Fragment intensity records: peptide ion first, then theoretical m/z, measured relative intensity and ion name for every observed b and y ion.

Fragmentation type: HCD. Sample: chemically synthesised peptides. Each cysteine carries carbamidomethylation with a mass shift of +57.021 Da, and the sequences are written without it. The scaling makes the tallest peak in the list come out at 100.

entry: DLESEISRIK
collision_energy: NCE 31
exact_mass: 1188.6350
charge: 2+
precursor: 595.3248
> 147.113;7 "y1+"
> 229.118;65 "b2+"
> 260.197;4 "y2+"
> 358.161;20 "b3+"
> 416.298;6 "y3+"
> 416.748;18 "y7++"
> 445.193;5 "b4+"
> 481.269;33 "y8++"
> 503.330;35 "y4+"
> 537.811;14 "y9++"
> 574.235;5 "b5+"
> 616.414;36 "y5+"
> 745.457;29 "y6+"
> 832.489;100 "y7+"
> 930.453;8 "b8+"
> 961.531;64 "y8+"
> 1043.537;6 "b9+"

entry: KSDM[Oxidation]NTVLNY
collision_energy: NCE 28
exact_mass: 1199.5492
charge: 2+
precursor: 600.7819
> 182.081;52 "y1+"
> 296.124;72 "y2+"
> 331.161;2 "b3+"
> 347.147;33 "b6++"
> 396.681;13 "b7++"
> 409.208;14 "y3+"
> 453.223;4 "b8++"
> 478.197;2 "b4+"
> 510.245;2 "b9++"
> 592.240;7 "b5+"
> 693.287;38 "b6+"
> 792.356;100 "b7+"
> 870.403;2 "y7+"
> 905.440;68 "b8+"
> 1019.483;23 "b9+"

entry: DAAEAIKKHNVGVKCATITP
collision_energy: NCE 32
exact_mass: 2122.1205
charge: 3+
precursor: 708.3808
> 116.071;100 "y1+"
> 187.071;26 "b2+"
> 217.118;53 "y2+"
> 258.108;18 "b3+"
> 387.151;10 "b4+"
> 458.188;19 "b5+"
> 473.755;3 "y9++"
> 482.764;2 "b9++"
> 539.786;2 "b10++"
> 571.272;4 "b6+"
> 589.320;11 "b11++"
> 617.831;2 "b12++"
> 667.365;8 "b13++"
> 731.412;5 "b14++"
> 827.462;4 "b8+"
> 846.946;6 "b16++"
> 889.481;3 "y8+"
> 897.470;15 "b17++"
> 946.503;4 "y9+"
> 954.012;12 "b18++"
> 1004.554;12 "y19++"
> 1078.564;1 "b10+"
> 1177.632;2 "b11+"
> 1333.722;2 "b13+"

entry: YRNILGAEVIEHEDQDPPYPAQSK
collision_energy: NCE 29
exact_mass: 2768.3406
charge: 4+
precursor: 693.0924
> 147.113;5 "y1+"
> 234.145;4 "y2+"
> 265.650;5 "y5++"
> 320.172;1 "b2+"
> 362.203;3 "y3+"
> 395.708;9 "y7++"
> 433.241;4 "y4+"
> 444.235;77 "y8++"
> 459.246;5 "b8++"
> 508.780;3 "b9++"
> 530.293;65 "y5+"
> 547.299;9 "b4+"
> 628.302;2 "b16+++"
> 629.843;1 "b11++"
> 660.383;9 "b5+"
> 660.653;2 "b17+++"
> 661.309;2 "y17+++"
> 693.357;97 "y6+"
> 698.373;5 "b12++"
> 717.404;7 "b6+"
> 762.894;8 "b13++"
> 788.441;9 "b7+"
> 790.409;48 "y7+"
> 820.407;14 "b14++"
> 869.433;2 "y23+++"
> 877.405;2 "y15++"
> 884.437;14 "b15++"
> 887.462;25 "y8+"
> 917.484;17 "b8+"
> 926.939;2 "y16++"
> 941.950;100 "b16++"
> 990.477;13 "b17++"
> 991.461;7 "y17++"
> 1002.489;1 "y9+"
> 1016.552;8 "b9+"
> 1055.490;1 "y19++"
> 1129.636;5 "b10+"
> 1258.679;7 "b11+"
> 1395.738;1 "b12+"

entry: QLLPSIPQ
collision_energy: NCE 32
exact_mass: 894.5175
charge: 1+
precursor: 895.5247
> 147.076;6 "y1+"
> 242.150;38 "b2+"
> 244.129;100 "y2+"
> 355.234;56 "b3+"
> 357.213;7 "y3+"
> 539.319;20 "b5+"
> 541.298;19 "y5+"
> 652.403;9 "b6+"

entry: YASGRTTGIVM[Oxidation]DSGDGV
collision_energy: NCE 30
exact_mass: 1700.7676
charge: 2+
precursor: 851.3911
> 175.108;20 "y2+"
> 235.108;16 "b2+"
> 290.135;35 "y3+"
> 347.156;39 "y4+"
> 434.188;20 "y5+"
> 549.215;15 "y6+"
> 634.801;15 "b12++"
> 636.310;18 "b6+"
> 737.358;18 "b7+"
> 794.379;15 "b8+"
> 795.319;17 "y8+"
> 907.463;90 "b9+"
> 1006.532;100 "b10+"
> 1153.567;49 "b11+"
> 1268.594;31 "b12+"
> 1355.626;18 "b13+"
> 1412.647;27 "b14+"

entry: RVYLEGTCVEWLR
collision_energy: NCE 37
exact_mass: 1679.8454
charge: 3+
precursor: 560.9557
> 175.119;41 "y1+"
> 256.177;5 "b2+"
> 288.203;17 "y2+"
> 331.187;5 "b5++"
> 410.222;6 "b7++"
> 419.240;29 "b3+"
> 474.282;52 "y3+"
> 532.324;53 "b4+"
> 603.325;100 "y4+"
> 661.367;49 "b5+"
> 702.393;65 "y5+"
> 718.388;37 "b6+"
> 819.436;14 "b7+"
> 862.424;40 "y6+"
> 963.472;5 "y7+"
> 979.467;12 "b8+"
> 1020.493;9 "y8+"
> 1207.578;2 "b10+"

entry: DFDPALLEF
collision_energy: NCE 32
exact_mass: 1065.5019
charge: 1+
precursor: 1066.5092
> 166.086;3 "y1+"
> 263.103;31 "b2+"
> 295.129;7 "y2+"
> 378.130;73 "b3+"
> 408.213;4 "y3+"
> 475.182;64 "b4+"
> 521.297;2 "y4+"
> 546.219;87 "b5+"
> 659.304;100 "b6+"
> 689.387;14 "y6+"
> 772.388;36 "b7+"
> 901.430;7 "b8+"

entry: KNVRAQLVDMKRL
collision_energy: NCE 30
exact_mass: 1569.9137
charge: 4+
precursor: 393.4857
> 132.102;17 "y1+"
> 274.173;100 "y4++"
> 288.203;16 "y2+"
> 331.686;3 "y5++"
> 349.209;10 "b6++"
> 405.751;11 "b7++"
> 416.298;60 "y3+"
> 437.763;3 "y7++"
> 443.599;4 "y11+++"
> 455.285;6 "b8++"
> 481.614;15 "y12+++"
> 512.799;15 "b9++"
> 547.338;12 "y4+"
> 615.361;4 "y10++"
> 662.365;31 "y5+"
> 697.410;5 "b6+"
> 761.434;8 "y6+"
> 810.494;3 "b7+"